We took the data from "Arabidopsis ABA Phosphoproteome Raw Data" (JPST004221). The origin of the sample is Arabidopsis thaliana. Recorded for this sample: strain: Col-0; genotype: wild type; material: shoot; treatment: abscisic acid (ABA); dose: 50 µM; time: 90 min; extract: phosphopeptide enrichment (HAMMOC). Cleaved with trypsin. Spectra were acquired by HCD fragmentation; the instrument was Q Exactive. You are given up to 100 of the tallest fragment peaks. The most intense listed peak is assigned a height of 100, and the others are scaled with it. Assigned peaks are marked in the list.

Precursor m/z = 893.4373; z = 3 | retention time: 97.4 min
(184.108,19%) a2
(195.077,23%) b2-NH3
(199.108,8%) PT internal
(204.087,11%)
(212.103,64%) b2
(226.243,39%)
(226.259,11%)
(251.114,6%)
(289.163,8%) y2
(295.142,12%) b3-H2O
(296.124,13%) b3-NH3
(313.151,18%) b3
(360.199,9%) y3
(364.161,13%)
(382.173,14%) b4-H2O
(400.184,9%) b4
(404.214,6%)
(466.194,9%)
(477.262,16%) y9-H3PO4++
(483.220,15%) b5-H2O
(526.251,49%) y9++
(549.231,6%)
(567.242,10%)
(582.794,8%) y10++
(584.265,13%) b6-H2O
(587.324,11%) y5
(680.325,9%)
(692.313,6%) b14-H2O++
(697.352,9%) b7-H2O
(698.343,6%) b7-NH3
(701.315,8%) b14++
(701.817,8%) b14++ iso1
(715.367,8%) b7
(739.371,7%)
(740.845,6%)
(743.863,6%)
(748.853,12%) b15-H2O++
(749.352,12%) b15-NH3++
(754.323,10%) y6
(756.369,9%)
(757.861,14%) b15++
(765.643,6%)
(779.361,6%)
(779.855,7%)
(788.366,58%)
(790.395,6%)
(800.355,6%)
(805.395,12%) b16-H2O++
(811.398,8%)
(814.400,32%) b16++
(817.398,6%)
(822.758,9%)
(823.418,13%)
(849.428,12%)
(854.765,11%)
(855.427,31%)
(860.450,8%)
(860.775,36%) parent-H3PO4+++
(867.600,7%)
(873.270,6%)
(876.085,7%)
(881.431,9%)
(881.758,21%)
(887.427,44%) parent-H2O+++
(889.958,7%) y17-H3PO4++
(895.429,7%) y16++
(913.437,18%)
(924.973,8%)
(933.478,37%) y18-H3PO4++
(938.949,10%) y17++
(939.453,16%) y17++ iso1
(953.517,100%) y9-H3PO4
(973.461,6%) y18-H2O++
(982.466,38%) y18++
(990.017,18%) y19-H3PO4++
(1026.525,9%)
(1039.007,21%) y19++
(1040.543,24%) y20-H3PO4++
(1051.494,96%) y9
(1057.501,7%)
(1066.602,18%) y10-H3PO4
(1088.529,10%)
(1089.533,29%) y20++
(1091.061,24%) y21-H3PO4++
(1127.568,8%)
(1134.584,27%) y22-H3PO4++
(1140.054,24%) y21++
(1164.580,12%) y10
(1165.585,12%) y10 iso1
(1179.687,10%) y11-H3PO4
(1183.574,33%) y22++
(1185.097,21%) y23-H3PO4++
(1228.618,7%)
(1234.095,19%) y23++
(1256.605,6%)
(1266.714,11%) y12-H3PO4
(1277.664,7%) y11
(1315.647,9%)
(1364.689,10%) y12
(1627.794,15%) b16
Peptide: NPTSTTISSSSNHSLLPSIS[Phospho]NLANR, probability 0.85
Formula: C107H181N34O44P; Calculated mass: 2677.2709 Da; Intensity explained: 72%; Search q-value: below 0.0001; Neutral mass: 2677.290 Da